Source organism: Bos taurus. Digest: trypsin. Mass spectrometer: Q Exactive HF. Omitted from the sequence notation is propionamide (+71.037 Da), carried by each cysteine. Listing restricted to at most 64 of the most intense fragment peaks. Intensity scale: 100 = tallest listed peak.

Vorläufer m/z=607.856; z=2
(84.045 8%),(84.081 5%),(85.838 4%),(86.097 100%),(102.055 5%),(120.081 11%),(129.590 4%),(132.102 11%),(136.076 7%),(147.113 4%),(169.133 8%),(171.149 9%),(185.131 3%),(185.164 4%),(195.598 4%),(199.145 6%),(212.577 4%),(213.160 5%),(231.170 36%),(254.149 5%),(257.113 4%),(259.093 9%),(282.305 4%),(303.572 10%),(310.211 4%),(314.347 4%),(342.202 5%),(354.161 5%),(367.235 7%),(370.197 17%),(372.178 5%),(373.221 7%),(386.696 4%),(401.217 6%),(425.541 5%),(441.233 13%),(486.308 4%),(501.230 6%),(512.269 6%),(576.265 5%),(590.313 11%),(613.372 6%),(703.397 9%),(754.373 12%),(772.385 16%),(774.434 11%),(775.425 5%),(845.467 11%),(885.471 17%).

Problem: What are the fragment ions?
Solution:
132.102 y1 +L
231.170 y2 +V
259.093 b2 +EE
372.178 b3 +I
576.265 b5 +FG
772.385 b7 +PV
885.471 b8 +L
213.160 y2-H2O
354.161 b3-H2O
501.230 b4-H2O
754.373 b7-H2O
102.055 a1
171.149 internal-VV-CO
199.145 internal-VV
254.149 internal-GPV
310.211 internal-PVL
367.235 internal-GPVL
401.217 internal-FGPV
84.045 imm(E-H2O)
86.097 imm(L/I)
120.081 imm(F)

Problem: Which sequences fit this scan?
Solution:
1) EEIFGPVLVVL (confidence 99%)

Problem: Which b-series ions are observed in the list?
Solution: b2, b3, b5, b7 and b8.

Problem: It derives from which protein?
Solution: Methylmalonate-semialdehyde/malonate-semialdehyde dehydrogenase [acylating], mitochondrial (ALDH6A1, Q07536), residues 418 to 428.

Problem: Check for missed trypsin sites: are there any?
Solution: Missed sites: 0.

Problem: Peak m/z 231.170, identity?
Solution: At m/z 231.170: y2, corresponding to the last 2 residues (VL), charge 1+.